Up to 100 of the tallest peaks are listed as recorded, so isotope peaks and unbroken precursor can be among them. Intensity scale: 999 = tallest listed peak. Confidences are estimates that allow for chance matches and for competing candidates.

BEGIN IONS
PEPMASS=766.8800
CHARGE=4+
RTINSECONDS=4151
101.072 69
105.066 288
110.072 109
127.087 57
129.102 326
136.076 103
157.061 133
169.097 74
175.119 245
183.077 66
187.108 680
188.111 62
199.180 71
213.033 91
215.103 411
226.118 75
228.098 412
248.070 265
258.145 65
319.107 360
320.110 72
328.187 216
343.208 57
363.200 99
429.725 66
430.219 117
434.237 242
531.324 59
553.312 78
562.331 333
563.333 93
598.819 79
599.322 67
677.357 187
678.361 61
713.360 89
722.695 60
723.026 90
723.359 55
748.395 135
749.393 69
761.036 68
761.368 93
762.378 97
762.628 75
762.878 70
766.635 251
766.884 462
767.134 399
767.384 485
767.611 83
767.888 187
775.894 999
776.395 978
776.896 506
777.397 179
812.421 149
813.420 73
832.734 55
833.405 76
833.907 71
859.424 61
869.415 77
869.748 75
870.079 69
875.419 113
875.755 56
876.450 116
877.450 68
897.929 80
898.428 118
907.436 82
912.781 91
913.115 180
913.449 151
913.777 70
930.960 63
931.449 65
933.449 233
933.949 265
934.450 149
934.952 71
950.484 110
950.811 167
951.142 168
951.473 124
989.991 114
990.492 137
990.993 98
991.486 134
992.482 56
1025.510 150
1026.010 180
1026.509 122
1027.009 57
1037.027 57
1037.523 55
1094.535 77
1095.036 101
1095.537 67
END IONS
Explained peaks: 175.119 y1 +R, 363.200 y3 +ST, 434.237 y4 +A, 562.331 y5 +K, 677.357 y6 +D, 748.395 y7 +A, 876.450 y8 +Q, 722.695 y18 3+, 761.036 y19 3+ +D, 912.781 y23 3+, 950.484 y24 3+ +L, 215.103 b2 +DV, 328.187 b3 +L, 1037.027 b17 2+, 1094.535 b18 2+ +D, 859.424 y8-NH3, 429.725 y8-H2O 2+, 430.219 y8-NH3 2+, 187.108 a2, 762.378 p-NH3 4+, 766.635 p 4+, 101.072 Q immonium, 136.076 Y immonium, 188.111 a2 isotope, 563.333 y5 isotope, 678.361 y6 isotope, 723.026 y18 3+ isotope, 723.359 y18 3+ 2nd isotope, 749.393 y7 isotope, 761.368 y19 3+ isotope, 762.628 p-NH3 4+ isotope, 762.878 p-NH3 4+ 2nd isotope, 766.884 p 4+ isotope, 767.134 p 4+ 2nd isotope, 767.384 p 4+ 3rd isotope, 877.450 y8 isotope, 913.115 y23 3+ isotope, 913.449 y23 3+ 2nd isotope, 913.777 y23 3+ 3rd isotope, 950.811 y24 3+ isotope, 951.142 y24 3+ 2nd isotope, 951.473 y24 3+ 3rd isotope, 1037.523 b17 2+ isotope, 1095.036 b18 2+ isotope, 1095.537 b18 2+ 2nd isotope
Interpretation: DVLLQVDDERRNAEQYKDQADKASTR via the M+1 peak
Match confidence: toss-up
Other possibilities: DVLLQVDDERRN[Deamidated]AEQYKDQADKASTR [long shot]; DVLLQ[Deamidated]VDDERRNAEQYKDQADKASTR [long shot]; DVLLQVDDERRNAEQ[Deamidated]YKDQADKASTR [long shot]
From protein: Myosin-9 (MYH9, P35579); Position in protein: 1846-1871; Organism: Homo sapiens

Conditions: The analysed material came from Homo sapiens. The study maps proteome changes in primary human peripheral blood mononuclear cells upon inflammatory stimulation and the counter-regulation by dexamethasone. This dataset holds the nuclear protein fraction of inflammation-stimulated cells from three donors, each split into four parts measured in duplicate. The protein sample was treated with trypsin for digestion. Dissociation method: HCD.